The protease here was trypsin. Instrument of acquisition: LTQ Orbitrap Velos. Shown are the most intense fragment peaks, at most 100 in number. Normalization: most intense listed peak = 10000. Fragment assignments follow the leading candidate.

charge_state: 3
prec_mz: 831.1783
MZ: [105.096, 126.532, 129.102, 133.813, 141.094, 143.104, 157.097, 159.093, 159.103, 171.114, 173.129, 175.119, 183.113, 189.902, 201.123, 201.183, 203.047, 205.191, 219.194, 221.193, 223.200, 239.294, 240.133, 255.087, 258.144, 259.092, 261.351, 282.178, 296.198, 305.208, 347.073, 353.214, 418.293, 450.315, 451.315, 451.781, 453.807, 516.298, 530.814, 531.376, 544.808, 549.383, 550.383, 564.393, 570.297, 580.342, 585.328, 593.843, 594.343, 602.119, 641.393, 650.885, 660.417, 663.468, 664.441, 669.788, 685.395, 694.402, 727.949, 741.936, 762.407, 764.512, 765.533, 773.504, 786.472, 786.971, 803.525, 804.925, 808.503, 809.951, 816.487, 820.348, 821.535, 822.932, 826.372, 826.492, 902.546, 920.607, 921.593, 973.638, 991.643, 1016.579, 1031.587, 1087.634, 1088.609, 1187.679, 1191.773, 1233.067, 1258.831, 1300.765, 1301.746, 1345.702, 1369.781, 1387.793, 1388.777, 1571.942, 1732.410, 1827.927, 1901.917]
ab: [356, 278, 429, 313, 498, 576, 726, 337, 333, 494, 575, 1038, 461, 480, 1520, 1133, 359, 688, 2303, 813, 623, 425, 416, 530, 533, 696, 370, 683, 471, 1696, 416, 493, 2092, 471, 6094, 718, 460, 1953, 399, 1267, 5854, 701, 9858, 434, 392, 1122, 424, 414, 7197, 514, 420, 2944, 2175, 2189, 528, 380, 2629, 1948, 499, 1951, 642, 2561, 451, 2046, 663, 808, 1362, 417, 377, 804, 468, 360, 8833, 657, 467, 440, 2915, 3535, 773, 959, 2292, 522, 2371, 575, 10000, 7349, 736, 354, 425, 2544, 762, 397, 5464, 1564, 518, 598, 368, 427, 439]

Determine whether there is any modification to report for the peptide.
Yes. On the peptide: an iTRAQ 8-plex tag on the N-terminus and an iTRAQ 8-plex tag on K18.

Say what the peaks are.
1088.609  b7
550.383  y2
821.535  y5
1187.679  b8
451.315  y1
1369.781  b10-H2O
920.607  y6
902.546  b5
764.512  y4
1300.765  b9
1031.587  b6
991.643  y7
663.468  y3
660.417  b3
418.293  b1
773.504  b4
1387.793  b10
201.123  int(LS)
803.525  y5-H2O
531.376  b2
973.638  y7-H2O
786.971  y13-NH3^2+
157.097  int(GV)
259.092  int(EE)
173.129  int(LS-CO)
258.144  int(VGT)
171.114  int(AV)
183.113  int(LS-H2O)
129.102  int(GV-CO)
240.133  int(VGT-H2O)

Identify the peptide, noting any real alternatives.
{"[+304.2054]-ILELEEGVLSIAVGTIVK[+304.2054]": "99%"}

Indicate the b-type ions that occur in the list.
b1, b2, b3, b4, b5, b6, b7, b8, b9 and b10.

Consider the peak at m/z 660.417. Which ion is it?
The peak at m/z 660.417 comes from b3, that is, the first 3 residues (ILE), charge 1+.

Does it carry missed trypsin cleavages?
Missed sites: 0.